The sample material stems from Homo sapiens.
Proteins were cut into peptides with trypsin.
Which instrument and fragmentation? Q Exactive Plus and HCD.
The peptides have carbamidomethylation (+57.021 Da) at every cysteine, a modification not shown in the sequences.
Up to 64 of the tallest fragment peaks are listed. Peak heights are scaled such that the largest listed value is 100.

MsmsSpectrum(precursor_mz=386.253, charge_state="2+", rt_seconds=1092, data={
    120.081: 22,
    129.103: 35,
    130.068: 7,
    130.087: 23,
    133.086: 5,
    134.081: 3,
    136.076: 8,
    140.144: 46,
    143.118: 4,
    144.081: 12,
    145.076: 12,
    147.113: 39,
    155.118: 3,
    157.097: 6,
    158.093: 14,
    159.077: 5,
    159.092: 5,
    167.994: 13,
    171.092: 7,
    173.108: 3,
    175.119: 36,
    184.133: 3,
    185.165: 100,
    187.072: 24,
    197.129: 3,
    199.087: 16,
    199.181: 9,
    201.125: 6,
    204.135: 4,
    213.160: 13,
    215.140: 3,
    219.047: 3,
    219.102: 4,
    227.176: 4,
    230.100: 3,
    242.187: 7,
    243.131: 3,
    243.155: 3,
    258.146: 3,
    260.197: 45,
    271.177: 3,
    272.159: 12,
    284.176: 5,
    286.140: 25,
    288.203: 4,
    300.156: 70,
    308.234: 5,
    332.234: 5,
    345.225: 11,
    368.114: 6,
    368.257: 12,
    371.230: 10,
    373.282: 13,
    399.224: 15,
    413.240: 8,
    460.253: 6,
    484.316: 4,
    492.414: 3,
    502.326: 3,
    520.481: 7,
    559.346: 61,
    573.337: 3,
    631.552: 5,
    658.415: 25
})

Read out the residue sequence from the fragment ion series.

Converting the precursor at m/z 386.253 (2+) to neutral mass gives 770.491 Da.

y series, read from the C-terminus, beginning at water plus a proton (19.018):
y1 147.113: +128.095 = K
y2 260.197: +113.084 = L/I
y3 373.282: +113.085 = L/I
y4 502.326: +129.044 = E
y5 559.346: +57.020 = G
y6 658.415: +99.069 = V
From the end of the y ladder to the whole peptide (MH+): 113.08 = L/I

b ladder, read from the N-terminal end, beginning with a proton (1.007):
b2 213.160: +212.153 = a gap, perhaps L/I + V
b ion 399.224: +186.064 = a gap, perhaps W, or A + D, or E + G
Beyond the last b ion, up to the whole peptide (MH+, less water): 354.26 = a gap, left open

The matched peptide is LVGEIIK, calculated mass 770.490 Da. The ladders do not distinguish L from I.

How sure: fairly high, 95%
Peak identities: 129.10 (y1-H2O), 130.09 (y1-NH3), 147.11 (y1), 185.17 (a2), 213.16 (b2), 242.19 (a3), 243.16 (y4-NH3(2+)), 260.20 (y2), 286.14 (VGE internal), 300.16 (GEI internal), 371.23 (a4), 373.28 (y3), 399.22 (b4), 413.24 (GEII internal), 484.32 (y4-H2O), 502.33 (y4), 559.35 (y5), 658.42 (y6)